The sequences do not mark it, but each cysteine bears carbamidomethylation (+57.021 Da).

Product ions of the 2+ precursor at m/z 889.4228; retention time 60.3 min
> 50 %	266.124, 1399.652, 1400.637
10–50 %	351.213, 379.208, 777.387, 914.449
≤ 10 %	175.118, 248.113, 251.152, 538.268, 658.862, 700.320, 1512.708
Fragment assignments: 175.118 = y1+ +R; 538.268 = y4+ +YAE; 777.387 = y7+ +PAA; 914.449 = y8+ +H; 1399.652 = y12+; 700.320 = y12++; 1512.708 = y13+ +L; 266.124 = b3+ +AGH; 379.208 = b4+ +L; 248.113 = b3-H2O+; 351.213 = a4+; 251.152 = int. HL
Peptide call: AGHLPCVEHPAAYAER (very likely, 90%)
Precursor mass error: -3.1 ppm; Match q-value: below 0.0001; Taxon: Ruegeria pomeroyi; Measured neutral mass: 1776.831 Da

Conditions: Species listed for the study: Alteromonas macleodii and Ruegeria pomeroyi DSS-3. Sample details: strain: DSS-3; material: cells; medium: acetate. Proteins were cut into peptides with trypsin. The spectra were recorded on Orbitrap Fusion.